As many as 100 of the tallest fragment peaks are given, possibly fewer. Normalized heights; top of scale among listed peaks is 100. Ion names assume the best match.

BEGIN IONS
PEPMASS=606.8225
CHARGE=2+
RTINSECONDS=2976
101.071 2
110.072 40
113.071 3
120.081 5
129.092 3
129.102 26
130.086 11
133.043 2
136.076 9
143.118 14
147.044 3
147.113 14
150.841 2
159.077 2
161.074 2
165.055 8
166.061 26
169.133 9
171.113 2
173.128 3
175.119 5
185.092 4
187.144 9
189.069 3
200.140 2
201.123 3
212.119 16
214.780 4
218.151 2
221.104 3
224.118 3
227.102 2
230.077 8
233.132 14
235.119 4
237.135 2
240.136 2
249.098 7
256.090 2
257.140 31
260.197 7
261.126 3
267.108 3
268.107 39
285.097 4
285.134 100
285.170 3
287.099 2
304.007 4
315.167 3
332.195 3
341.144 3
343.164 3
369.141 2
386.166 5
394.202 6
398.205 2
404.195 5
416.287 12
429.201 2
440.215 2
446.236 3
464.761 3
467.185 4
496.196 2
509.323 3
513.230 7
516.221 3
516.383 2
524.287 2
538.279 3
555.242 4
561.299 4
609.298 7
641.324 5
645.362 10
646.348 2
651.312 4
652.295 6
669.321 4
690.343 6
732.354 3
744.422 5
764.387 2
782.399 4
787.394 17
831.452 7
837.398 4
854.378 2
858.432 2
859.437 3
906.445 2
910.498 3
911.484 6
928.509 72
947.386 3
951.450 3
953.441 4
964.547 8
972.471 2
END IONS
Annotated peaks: 147.113 [y1]; 260.197 [y2]; 416.287 [y4]; 645.362 [y6]; 744.422 [y7]; 831.452 [y8]; 928.509 [y9]; 464.761 [y9^2]; 285.134 [b2]; 854.378 [b8]; 953.441 [b9]; 129.102 [y1-H2O]; 130.086 [y1-NH3]; 910.498 [y9-H2O]; 911.484 [y9-NH3]; 524.287 [y10-H2O^2]; 257.140 [a2]; 185.092 [internal PS]; 230.077 [internal ND]; 235.119 [internal HP]; 287.099 [internal NDG]; 386.166 [internal VNDG]; 398.205 [internal PSVN]; 513.230 [internal PSVND]; 110.072 [immonium H]; 120.081 [immonium F]
Best hit: FHPSVNDGVIK - confident
Calculated monoisotopic mass: 1211.6299 Da | Precursor error: +0.5 ppm | Matched intensity: 52% | Bonds covered: 8 of 10 | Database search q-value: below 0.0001 | Organism: Helicobacter cinaedi

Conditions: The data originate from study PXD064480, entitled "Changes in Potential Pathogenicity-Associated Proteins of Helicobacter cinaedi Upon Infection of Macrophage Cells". The sample originates from Helicobacter cinaedi CCUG 18818 = ATCC BAA-847. Protease for the digest: trypsin. Instrument of acquisition: Q Exactive HF.